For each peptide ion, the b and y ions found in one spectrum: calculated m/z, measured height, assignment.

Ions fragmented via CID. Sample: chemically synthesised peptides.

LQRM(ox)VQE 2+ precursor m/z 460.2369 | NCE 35
148.060 ... 700 = y1+ / 242.150 ... 1300 = b2+ / 276.119 ... 1200 = y2+ / 322.681 ... 600 = b5++ /
375.187 ... 300 = y3+ / 386.710 ... 9999 = b6++ / 398.251 ... 400 = b3+ / 403.695 ... 900 = y6++ /
522.223 ... 200 = y4+ / 545.286 ... 500 = b4+ / 644.355 ... 4199 = b5+ / 678.324 ... 3100 = y5+ /
772.413 ... 2199 = b6+ / 806.383 ... 200 = y6+

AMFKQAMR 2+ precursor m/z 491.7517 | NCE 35
175.119 ... 2099 = y1+ / 203.085 ... 1200 = b2+ / 306.159 ... 700 = y2+ / 317.179 ... 1000 = y5++ /
350.153 ... 500 = b3+ / 377.197 ... 1999 = y3+ / 390.713 ... 9999 = y6++ / 404.696 ... 400 = b7++ /
456.233 ... 2700 = y7++ / 478.248 ... 500 = b4+ / 505.255 ... 8197 = y4+ / 606.307 ... 900 = b5+ /
633.350 ... 4699 = y5+ / 677.344 ... 300 = b6+ / 780.419 ... 5600 = y6+ / 808.384 ... 800 = b7+

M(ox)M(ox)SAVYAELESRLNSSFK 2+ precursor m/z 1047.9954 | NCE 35
381.213 ... 1000 = y3+ / 382.110 ... 600 = b3+ / 453.147 ... 800 = b4+ / 468.245 ... 1800 = y4+ /
534.278 ... 200 = y9++ / 552.216 ... 1400 = b5+ / 582.288 ... 1800 = y5+ / 655.341 ... 600 = y11++ /
690.859 ... 800 = y12++ / 695.372 ... 1999 = y6+ / 700.813 ... 1400 = b12++ / 715.279 ... 1200 = b6+ /
772.391 ... 1600 = y13++ / 786.316 ... 1600 = b7+ / 814.376 ... 600 = b14++ / 821.925 ... 2199 = y14++ /
851.473 ... 3000 = y7+ / 857.892 ... 1600 = b15++ / 901.408 ... 3601 = b16++ / 915.359 ... 2199 = b8+ /
938.505 ... 6201 = y8+ / 974.478 ... 3000 = y17++ / 974.943 ... 9999 = b17++ / 1028.443 ... 1400 = b9+ /
1067.548 ... 1999 = y9+ / 1157.485 ... 1200 = b10+ / 1180.632 ... 3798 = y10+ / 1244.517 ... 400 = b11+ /
1309.675 ... 4199 = y11+ / 1380.712 ... 3000 = y12+ / 1400.618 ... 800 = b12+ / 1513.703 ... 1600 = b13+ /
1543.775 ... 5200 = y13+ / 1627.745 ... 1600 = b14+ / 1642.844 ... 1600 = y14+ / 1713.881 ... 400 = y15+ /
1714.777 ... 1400 = b15+ / 1800.913 ... 1200 = y16+ / 1801.810 ... 600 = b16+ / 1948.878 ... 400 = b17+

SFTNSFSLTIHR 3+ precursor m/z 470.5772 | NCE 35
235.108 ... 1000 = b2+ / 263.658 ... 100 = y4++ / 312.178 ... 200 = y2+ / 425.262 ... 300 = y3+ /
480.767 ... 200 = y8++ / 526.310 ... 200 = y4+ / 537.788 ... 600 = y9++ / 588.312 ... 9999 = y10++ /
661.846 ... 100 = y11++

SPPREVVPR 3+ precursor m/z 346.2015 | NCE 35
185.092 ... 900 = b2+ / 272.172 ... 400 = y2+ / 333.682 ... 400 = b6++ / 371.240 ... 200 = y3+ /
383.216 ... 400 = b7++ / 426.756 ... 9999 = y7++ / 475.283 ... 400 = y8++

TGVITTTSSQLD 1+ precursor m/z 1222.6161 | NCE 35
472.277 ... 200 = b5+ / 549.251 ... 100 = y5+ / 573.324 ... 300 = b6+ / 650.299 ... 400 = y6+ /
674.372 ... 500 = b7+ / 751.347 ... 400 = y7+ / 761.404 ... 700 = b8+ / 848.436 ... 400 = b9+ /
852.395 ... 1400 = y8+ / 965.479 ... 700 = y9+ / 976.495 ... 5898 = b10+ / 1064.547 ... 300 = y10+ /
1089.579 ... 9999 = b11+

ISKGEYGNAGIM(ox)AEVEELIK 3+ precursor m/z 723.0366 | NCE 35
260.197 ... 600 = y2+ / 316.187 ... 100 = y5++ / 329.218 ... 300 = b3+ / 368.187 ... 200 = b7++ /
373.281 ... 900 = y3+ / 386.240 ... 200 = b4+ / 425.209 ... 300 = b8++ / 430.242 ... 300 = y7++ /
460.727 ... 500 = b9++ / 489.238 ... 900 = b10++ / 502.324 ... 1899 = y4+ / 515.282 ... 1600 = b5+ /
539.278 ... 6899 = y9++ / 545.780 ... 1999 = b11++ / 595.820 ... 2500 = y10++ / 619.298 ... 3798 = b12++ /
624.331 ... 1000 = y11++ / 631.366 ... 3601 = y5+ / 654.816 ... 1500 = b13++ / 659.850 ... 2900 = y12++ /
678.346 ... 2900 = b6+ / 716.871 ... 600 = y13++ / 730.435 ... 3601 = y6+ / 735.367 ... 800 = b7+ /
745.382 ... 1400 = y14++ / 768.872 ... 1600 = b15++ / 826.914 ... 3300 = y15++ / 833.393 ... 1300 = b16++ /
849.410 ... 1600 = b8+ / 859.477 ... 5600 = y7+ / 891.435 ... 400 = y16++ / 897.914 ... 800 = b17++ /
919.946 ... 600 = y17++ / 920.447 ... 3000 = b9+ / 930.514 ... 8500 = y8+ / 954.456 ... 2099 = b18++ /
977.469 ... 4299 = b10+ / 983.993 ... 800 = y18++ / 1010.998 ... 3501 = b19++ / 1027.509 ... 900 = y19++ /
1077.550 ... 9999 = y9+ / 1090.553 ... 2800 = b11+ / 1190.634 ... 500 = y10+ / 1237.588 ... 200 = b12+ /
1247.655 ... 1000 = y11+ / 1308.625 ... 100 = b13+ / 1318.692 ... 200 = y12+

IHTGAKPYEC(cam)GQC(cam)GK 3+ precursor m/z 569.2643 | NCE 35
251.150 ... 2500 = b2+ / 352.198 ... 300 = b3+ / 364.165 ... 200 = y3+ / 434.737 ... 200 = b8++ /
492.223 ... 800 = y4+ / 499.259 ... 200 = b9++ / 549.245 ... 1000 = y5+ / 607.785 ... 400 = b11++ /
608.352 ... 100 = b6+ / 613.768 ... 500 = y10++ / 649.287 ... 200 = y11++ / 671.814 ... 300 = b12++ /
677.798 ... 3200 = y12++ / 709.276 ... 600 = y6+ / 728.321 ... 9999 = y13++ / 751.829 ... 300 = b13++ /
780.340 ... 600 = b14++ / 796.851 ... 300 = y14++ / 838.318 ... 200 = y7+ / 1098.434 ... 600 = y9+

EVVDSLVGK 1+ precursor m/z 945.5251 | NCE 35
303.203 ... 1899 = y3+ / 328.187 ... 900 = b3+ / 416.287 ... 1600 = y4+ / 443.214 ... 1100 = b4+ /
503.319 ... 8500 = y5+ / 530.246 ... 1300 = b5+ / 618.346 ... 3401 = y6+ / 643.330 ... 9999 = b6+ /
717.414 ... 3300 = y7+ / 742.398 ... 5698 = b7+ / 799.420 ... 1500 = b8+ / 816.483 ... 1200 = y8+

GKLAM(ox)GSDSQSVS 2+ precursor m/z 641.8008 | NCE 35
186.124 ... 300 = b2+ / 205.118 ... 100 = y2+ / 292.150 ... 200 = y3+ / 299.208 ... 700 = b3+ /
370.245 ... 400 = b4+ / 420.209 ... 200 = y4+ / 496.229 ... 1000 = b10++ / 507.241 ... 1899 = y5+ /
517.280 ... 2400 = b5+ / 539.745 ... 2199 = b11++ / 574.302 ... 700 = b6+ / 589.280 ... 9999 = b12++ /
613.290 ... 400 = y12++ / 622.268 ... 400 = y6+ / 661.334 ... 1100 = b7+ / 766.321 ... 800 = y8+ /
776.361 ... 2099 = b8+ / 863.393 ... 600 = b9+ / 913.357 ... 400 = y9+ / 984.394 ... 500 = y10+ /
991.451 ... 1800 = b10+ / 1078.483 ... 800 = b11+

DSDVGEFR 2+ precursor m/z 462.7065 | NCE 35
175.119 ... 500 = y1+ / 203.066 ... 700 = b2+ / 318.093 ... 2400 = b3+ / 322.187 ... 1300 = y2+ /
361.677 ... 300 = y6++ / 405.193 ... 400 = y7++ / 417.162 ... 5000 = b4+ / 451.230 ... 700 = y3+ /
474.183 ... 300 = b5+ / 508.251 ... 9999 = y4+ / 603.226 ... 600 = b6+ / 607.320 ... 1899 = y5+ /
722.347 ... 2300 = y6+ / 750.294 ... 100 = b7+

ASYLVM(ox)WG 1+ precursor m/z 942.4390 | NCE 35
409.154 ... 2300 = y3+ / 435.224 ... 300 = b4+ / 508.222 ... 700 = y4+ / 534.292 ... 1100 = b5+ /
621.307 ... 600 = y5+ / 681.328 ... 3899 = b6+ / 784.370 ... 1200 = y6+ / 867.407 ... 9999 = b7+

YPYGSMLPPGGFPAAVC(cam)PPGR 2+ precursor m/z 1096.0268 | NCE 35
426.246 ... 400 = y4+ / 586.277 ... 600 = y5+ / 685.345 ... 200 = y6+ / 690.348 ... 1100 = y14++ /
699.281 ... 300 = b6+ / 756.382 ... 200 = y7+ / 812.365 ... 2199 = b7+ / 909.417 ... 200 = b8+ /
924.472 ... 1000 = y9+ / 1063.492 ... 100 = b10+ / 1071.540 ... 200 = y10+ / 1120.513 ... 100 = b11+ /
1128.562 ... 200 = y11+ / 1185.583 ... 300 = y12+ / 1267.582 ... 500 = b12+ / 1282.636 ... 700 = y13+ /
1379.689 ... 9999 = y14+ / 1492.773 ... 700 = y15+ / 1506.709 ... 100 = b15+ / 1605.777 ... 400 = b16+ /
1623.813 ... 100 = y16+ / 1765.808 ... 600 = b17+